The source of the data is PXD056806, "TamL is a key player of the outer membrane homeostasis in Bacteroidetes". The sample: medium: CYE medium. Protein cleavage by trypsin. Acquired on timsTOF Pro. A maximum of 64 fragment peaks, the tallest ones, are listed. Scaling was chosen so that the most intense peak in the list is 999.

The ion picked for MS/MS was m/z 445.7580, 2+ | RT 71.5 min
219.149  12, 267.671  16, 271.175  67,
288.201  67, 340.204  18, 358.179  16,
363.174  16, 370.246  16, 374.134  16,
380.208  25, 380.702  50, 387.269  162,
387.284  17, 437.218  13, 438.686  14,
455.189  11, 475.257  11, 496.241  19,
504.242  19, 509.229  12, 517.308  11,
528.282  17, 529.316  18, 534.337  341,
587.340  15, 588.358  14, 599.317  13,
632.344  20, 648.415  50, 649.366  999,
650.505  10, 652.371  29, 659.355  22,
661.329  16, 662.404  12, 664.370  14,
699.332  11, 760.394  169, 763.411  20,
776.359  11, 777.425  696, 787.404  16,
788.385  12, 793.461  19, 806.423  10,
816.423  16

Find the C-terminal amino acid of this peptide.
Arginine (R).

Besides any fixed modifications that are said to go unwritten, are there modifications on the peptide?
None.

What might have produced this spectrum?
IQDFVIR 0.99

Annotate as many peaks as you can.
y2+ (288.201) | y3+ (387.269) | y4+ (534.337) | y4++ (267.671) | y5+ (649.366) | y6+ (777.425) | b4+ (504.242) | y2-NH3+ (271.175) | y3-NH3+ (370.246) | y4-NH3+ (517.308) | y5-NH3+ (632.344) | y6-NH3+ (760.394) | y6-H2O++ (380.208) | y6-NH3++ (380.702)

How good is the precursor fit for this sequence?
Taking 445.7584 as the calculated m/z, the error equals -0.8 ppm.